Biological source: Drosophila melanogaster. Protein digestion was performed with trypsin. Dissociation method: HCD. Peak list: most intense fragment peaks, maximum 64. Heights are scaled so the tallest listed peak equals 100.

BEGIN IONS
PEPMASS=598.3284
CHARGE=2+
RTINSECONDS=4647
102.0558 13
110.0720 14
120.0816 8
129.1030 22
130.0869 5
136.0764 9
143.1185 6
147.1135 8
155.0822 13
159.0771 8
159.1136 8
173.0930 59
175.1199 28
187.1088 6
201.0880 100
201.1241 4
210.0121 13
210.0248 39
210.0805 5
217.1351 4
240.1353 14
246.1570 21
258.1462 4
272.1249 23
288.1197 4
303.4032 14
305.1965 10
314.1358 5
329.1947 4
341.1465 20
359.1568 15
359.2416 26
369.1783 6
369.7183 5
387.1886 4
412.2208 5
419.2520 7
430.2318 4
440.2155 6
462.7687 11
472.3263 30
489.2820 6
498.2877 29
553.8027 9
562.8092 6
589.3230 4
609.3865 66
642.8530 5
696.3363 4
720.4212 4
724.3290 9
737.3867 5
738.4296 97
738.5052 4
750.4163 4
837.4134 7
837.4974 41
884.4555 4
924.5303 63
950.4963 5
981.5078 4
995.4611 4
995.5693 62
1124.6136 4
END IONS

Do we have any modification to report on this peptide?
No reportable modification.

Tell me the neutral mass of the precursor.
1194.642 Da, where the mass equals 2 times (m/z − 1.00728).

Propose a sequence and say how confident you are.
AEASVEHILAR
Certainty: 0.99

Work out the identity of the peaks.
102.0558 immonium E; 110.0720 immonium H; 159.0771 AS internal; 159.1136 SV-CO internal; 173.0930 a2; 175.1199 y1; 187.1088 SV internal; 201.0880 b2; 240.1353 ASV-H2O internal; 246.1570 y2; 258.1462 ASV internal; 272.1249 b3; 288.1197 EAS internal; 305.1965 y5 2+; 341.1465 b4-H2O; 359.1568 b4; 359.2416 y3; 369.7183 y6 2+; 387.1886 EASV internal; 419.2520 y7 2+; 440.2155 b5-H2O; 462.7687 y8 2+; 472.3263 y4; 489.2820 y9-H2O 2+; 498.2877 y9 2+; 553.8027 y10-H2O 2+; 562.8092 y10 2+; 589.3230 prec-H2O 2+; 609.3865 y5; 696.3363 a7; 720.4212 y6-H2O; 724.3290 b7; 738.4296 y6; 837.4134 b8; 837.4974 y7; 924.5303 y8; 950.4963 b9; 995.5693 y9; 1124.6136 y10

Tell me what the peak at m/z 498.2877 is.
The ion y9 2+ gives the peak at m/z 498.2877; it corresponds to the last 9 residues (ASVEHILAR), charge 2+.

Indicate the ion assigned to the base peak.
m/z 201.0880 is due to b2, that is, the first 2 residues (AE), charge 1+.

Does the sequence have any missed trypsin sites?
None present.

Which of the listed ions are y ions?
y1, y2, y3, y4, y5, y6, y7, y8, y9 and y10.